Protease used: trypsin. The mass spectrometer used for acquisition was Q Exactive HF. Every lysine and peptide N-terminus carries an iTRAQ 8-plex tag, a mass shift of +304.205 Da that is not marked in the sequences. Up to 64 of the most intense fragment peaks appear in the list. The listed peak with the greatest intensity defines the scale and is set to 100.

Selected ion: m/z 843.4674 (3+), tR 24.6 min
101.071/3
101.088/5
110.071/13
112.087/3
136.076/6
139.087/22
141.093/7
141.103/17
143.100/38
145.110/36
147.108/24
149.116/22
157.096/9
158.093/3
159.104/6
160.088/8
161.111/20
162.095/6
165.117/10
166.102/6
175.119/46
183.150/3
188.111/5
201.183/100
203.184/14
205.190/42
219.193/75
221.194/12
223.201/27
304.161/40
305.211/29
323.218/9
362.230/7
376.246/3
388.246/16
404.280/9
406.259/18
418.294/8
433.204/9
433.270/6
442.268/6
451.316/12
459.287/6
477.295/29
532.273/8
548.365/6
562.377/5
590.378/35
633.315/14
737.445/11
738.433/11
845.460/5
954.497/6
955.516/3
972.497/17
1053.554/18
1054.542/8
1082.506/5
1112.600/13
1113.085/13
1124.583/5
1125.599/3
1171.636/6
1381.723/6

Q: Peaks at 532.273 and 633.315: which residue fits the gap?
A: The residue matching the gap of 101.042 is threonine (T), residue mass 101.048.

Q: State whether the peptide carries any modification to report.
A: No modification to report.

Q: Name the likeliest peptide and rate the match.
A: TAIFSNDAKEPITVEER (0.99)

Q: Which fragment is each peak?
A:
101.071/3 [unknown]
101.088/5 [unknown]
110.071/13 [unknown]
112.087/3 [imm(R-NH3)]
136.076/6 [unknown]
139.087/22 [unknown]
141.093/7 [unknown]
141.103/17 [unknown]
143.100/38 [unknown]
145.110/36 [unknown]
147.108/24 [unknown]
149.116/22 [unknown]
157.096/9 [unknown]
158.093/3 [y1-NH3+]
159.104/6 [unknown]
160.088/8 [unknown]
161.111/20 [unknown]
162.095/6 [unknown]
165.117/10 [unknown]
166.102/6 [unknown]
175.119/46 [y1+]
183.150/3 [unknown]
188.111/5 [unknown]
201.183/100 [unknown]
203.184/14 [unknown]
205.190/42 [unknown]
219.193/75 [unknown]
221.194/12 [unknown]
223.201/27 [unknown]
304.161/40 [y2+]
305.211/29 [whole tag]
323.218/9 [unknown]
362.230/7 [unknown]
376.246/3 [unknown]
388.246/16 [unknown]
404.280/9 [unknown]
406.259/18 [b1+]
418.294/8 [unknown]
433.204/9 [y3+]
433.270/6 [unknown]
442.268/6 [unknown]
451.316/12 [unknown]
459.287/6 [b2-H2O+]
477.295/29 [b2+]
532.273/8 [y4+]
548.365/6 [unknown]
562.377/5 [a3+]
590.378/35 [b3+]
633.315/14 [y5+]
737.445/11 [b4+]
738.433/11 [y10++]
845.460/5 [unknown]
954.497/6 [y8-H2O+]
955.516/3 [unknown]
972.497/17 [y8+]
1053.554/18 [b7+]
1054.542/8 [unknown]
1082.506/5 [unknown]
1112.600/13 [unknown]
1113.085/13 [unknown]
1124.583/5 [b8+]
1125.599/3 [unknown]
1171.636/6 [unknown]
1381.723/6 [unknown]

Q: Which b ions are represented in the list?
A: b1, b2, b3, b4, b7 and b8.